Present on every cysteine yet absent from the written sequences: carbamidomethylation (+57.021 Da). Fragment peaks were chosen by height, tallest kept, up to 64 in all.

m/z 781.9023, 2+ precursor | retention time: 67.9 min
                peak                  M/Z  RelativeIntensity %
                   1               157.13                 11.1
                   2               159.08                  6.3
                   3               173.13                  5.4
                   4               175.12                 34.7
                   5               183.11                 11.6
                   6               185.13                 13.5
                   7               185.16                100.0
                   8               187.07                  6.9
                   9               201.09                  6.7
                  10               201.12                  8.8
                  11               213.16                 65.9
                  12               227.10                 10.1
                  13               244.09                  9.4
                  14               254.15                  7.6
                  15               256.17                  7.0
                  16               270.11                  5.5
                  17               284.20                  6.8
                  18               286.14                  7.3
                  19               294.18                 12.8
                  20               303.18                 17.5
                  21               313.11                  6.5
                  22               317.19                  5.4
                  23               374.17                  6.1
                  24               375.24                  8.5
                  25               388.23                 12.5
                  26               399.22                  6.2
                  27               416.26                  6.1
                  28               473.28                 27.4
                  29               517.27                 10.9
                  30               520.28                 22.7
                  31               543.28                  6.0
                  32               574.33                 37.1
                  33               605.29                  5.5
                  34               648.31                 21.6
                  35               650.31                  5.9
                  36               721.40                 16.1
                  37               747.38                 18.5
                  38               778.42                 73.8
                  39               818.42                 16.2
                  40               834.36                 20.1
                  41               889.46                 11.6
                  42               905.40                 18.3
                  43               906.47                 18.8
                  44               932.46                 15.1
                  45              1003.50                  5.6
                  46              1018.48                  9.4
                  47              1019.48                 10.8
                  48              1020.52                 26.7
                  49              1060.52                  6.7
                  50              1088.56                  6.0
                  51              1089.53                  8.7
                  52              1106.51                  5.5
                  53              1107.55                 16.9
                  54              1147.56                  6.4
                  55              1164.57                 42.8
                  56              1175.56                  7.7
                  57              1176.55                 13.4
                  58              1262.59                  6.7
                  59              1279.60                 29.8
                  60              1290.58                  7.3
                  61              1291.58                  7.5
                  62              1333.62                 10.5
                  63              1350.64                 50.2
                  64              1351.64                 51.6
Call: LVADGSNQGFTGLQR
Confidence in the match: 99%
Alternatives: none in contention
Elemental formula: C66H107N21O23
Monoisotopic mass: 1561.7849 Da
Error: +3.3 ppm
Intensity explained: 65%
Bond coverage: 13 of 14
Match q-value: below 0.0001
Species: Ruegeria pomeroyi
Identified fragments: 159.08 = int(TG); 175.12 = y1; 185.16 = a2; 187.07 = int(AD); 213.16 = b2; 244.09 = int(ADG); 284.20 = b3; 303.18 = y2; 399.22 = b4; 416.26 = y3; 473.28 = y4; 543.28 = b6; 574.33 = y5; 721.40 = y6; 778.42 = y7; 889.46 = y8-NH3; 906.47 = y8; 1003.50 = y9-NH3; 1020.52 = y9; 1089.53 = y10-H2O; 1107.55 = y10; 1164.57 = y11; 1262.59 = y12-NH3; 1279.60 = y12; 1333.62 = y13-NH3; 1350.64 = y13; 1351.64 = y13 iso1
Probably mixed in: AIAESALAGGDDDISR [z=2] - 185.13 = b2; 256.17 = b3; 375.24 = y3; 605.29 = y5; 834.36 = y8; 905.40 = y9; 1018.48 = y10; 1176.55 = y12

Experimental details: Species listed for the study: Alteromonas macleodii and Ruegeria pomeroyi DSS-3. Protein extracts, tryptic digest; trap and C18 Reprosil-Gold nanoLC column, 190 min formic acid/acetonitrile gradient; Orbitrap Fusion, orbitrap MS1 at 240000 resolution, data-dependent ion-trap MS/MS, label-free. Recorded for this sample: strain: DSS-3; material: cells; medium: glucose + acetate. Enzymatic digestion was performed using trypsin. Measured on Orbitrap Fusion.